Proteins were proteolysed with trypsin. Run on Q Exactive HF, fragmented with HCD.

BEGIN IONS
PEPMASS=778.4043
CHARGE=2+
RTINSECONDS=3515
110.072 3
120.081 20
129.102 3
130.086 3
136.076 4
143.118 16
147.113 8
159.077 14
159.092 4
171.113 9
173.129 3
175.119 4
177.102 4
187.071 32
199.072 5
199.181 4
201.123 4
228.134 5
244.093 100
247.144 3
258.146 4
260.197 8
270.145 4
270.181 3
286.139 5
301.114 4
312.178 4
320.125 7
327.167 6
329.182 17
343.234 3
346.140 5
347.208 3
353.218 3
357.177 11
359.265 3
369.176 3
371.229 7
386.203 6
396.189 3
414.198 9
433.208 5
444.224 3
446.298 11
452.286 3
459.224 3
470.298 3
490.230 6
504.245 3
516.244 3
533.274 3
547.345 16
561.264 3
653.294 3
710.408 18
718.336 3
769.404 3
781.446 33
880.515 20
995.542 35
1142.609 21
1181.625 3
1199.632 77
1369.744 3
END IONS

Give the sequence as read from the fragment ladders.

Precursor m/z 778.4043 at 2+ works out to 1554.794 Da neutral mass.

y series, read from the C-terminus, starting from water plus a proton (19.018):
y1 147.113: +128.095 = K
y2 260.197: +113.084 = L/I
y3 359.265: +99.068 = V
y4 446.298: +87.033 = S
y5 547.345: +101.047 = T
y6 710.408: +163.063 = Y
y7 781.446: +71.038 = A
y8 880.515: +99.069 = V
y9 995.542: +115.027 = D
y10 1142.609: +147.067 = F
y11 1199.632: +57.023 = G
y13 1369.744: +170.112 = a gap that fits A + V, or G + L/I (order open)
Step from the last y ion to MH+: 186.06 = a gap that fits A + D, or E + G (order open)

Start at 1.007 (a proton) and follow the b series from the N-terminus:
b ion 187.071: +186.064 = a gap that fits W, or A + D, or E + G (order open)
b ion 244.093: +57.022 = G
b ion 357.177: +113.084 = L/I
b ion 414.198: +57.021 = G
b ion 561.264: +147.066 = F

Reading, N- to C-terminus: [gap 186.064]GLGFDVAYTSVLK (unresolved stretches are given as masses). L is written for L/I.

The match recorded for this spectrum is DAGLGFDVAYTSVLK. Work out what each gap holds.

186.064 Da is DA, whose residues add up to 186.064.
The whole peptide comes to 1554.793 Da, against 1554.794 measured.

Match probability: 99%
Peak labels:
| m/z | ion |
|---|---|
| 120.081 | imm F |
| 129.102 | y1-H2O |
| 130.086 | y1-NH3 |
| 136.076 | imm Y |
| 143.118 | int. GL-CO |
| 147.113 | y1 |
| 159.077 | a2 |
| 171.113 | int. GL |
| 187.071 | b2 |
| 228.134 | int. GLG |
| 244.093 | b3 |
| 260.197 | y2 |
| 286.139 | int. DVA |
| 320.125 | int. GFD |
| 329.182 | a4 |
| 357.177 | b4 |
| 359.265 | y3 |
| 386.203 | a5 |
| 396.189 | b5-H2O |
| 414.198 | b5 |
| 433.208 | int. LGFD |
| 446.298 | y4 |
| 533.274 | a6 |
| 547.345 | y5 |
| 561.264 | b6 |
| 710.408 | y6 |
| 769.404 | prec-H2O^2 |
| 781.446 | y7 |
| 880.515 | y8 |
| 995.542 | y9 |
| 1142.609 | y10 |
| 1181.625 | y11-H2O |
| 1199.632 | y11 |
| 1369.744 | y13 |